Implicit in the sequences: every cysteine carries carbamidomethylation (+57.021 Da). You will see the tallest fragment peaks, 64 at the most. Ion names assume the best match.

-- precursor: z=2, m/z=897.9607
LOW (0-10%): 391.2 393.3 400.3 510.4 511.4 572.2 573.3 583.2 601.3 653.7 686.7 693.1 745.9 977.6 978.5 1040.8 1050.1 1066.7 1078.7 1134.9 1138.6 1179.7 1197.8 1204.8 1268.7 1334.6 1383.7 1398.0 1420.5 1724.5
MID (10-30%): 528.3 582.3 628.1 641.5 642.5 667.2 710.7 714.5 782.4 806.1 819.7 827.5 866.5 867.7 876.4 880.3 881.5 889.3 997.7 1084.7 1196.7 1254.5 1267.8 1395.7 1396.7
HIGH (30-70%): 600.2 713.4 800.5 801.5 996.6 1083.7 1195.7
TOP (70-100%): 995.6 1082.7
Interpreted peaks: 400.3 = y_3, 510.4 = y_4-H2O, 528.3 = y_4, 572.2 = a_5, 582.3 = b_5-H2O, 583.2 = b_5-H2O 13C, 600.2 = b_5, 601.3 = b_5 13C, 641.5 = y_5, 642.5 = y_5 13C, 667.2 = y_12^2, 710.7 = y_13^2, 713.4 = b_6, 714.5 = b_6 13C, 745.9 = y_14^2, 782.4 = b_7-H2O, 800.5 = b_7, 801.5 = b_7 13C, 827.5 = y_15^2, 881.5 = y_8-NH3, 889.3 = precursor-H2O^2, 977.6 = y_9-H2O, 995.6 = y_9, 996.6 = y_9 13C, 1082.7 = y_10, 1083.7 = y_10 13C, 1195.7 = y_11, 1196.7 = y_11 13C, 1267.8 = b_12, 1268.7 = b_12 13C, 1395.7 = b_13, 1396.7 = b_13 13C
Assignment: [Delta:H(2)C(2)]-DYASHLSPGSIIQPQR
How sure: probable
Mods: an acetaldehyde adduct on the N-terminus
Precursor mass error: +0.4 ppm
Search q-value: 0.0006
From protein: Nuclear receptor corepressor 2 (NCOR2, Q9Y618)
Protein positions: 48-63
Observed mass: 1793.907 Da

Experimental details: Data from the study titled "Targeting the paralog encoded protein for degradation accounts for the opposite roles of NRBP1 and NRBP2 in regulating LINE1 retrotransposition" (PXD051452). Biological source: Homo sapiens. Conditions of this sample: strain: MCF-7; material: cells; extract: immunoprecipitate, in-gel trypsin digest. Proteins were cut into peptides with trypsin. Fragment tolerance: 0.5 m/z.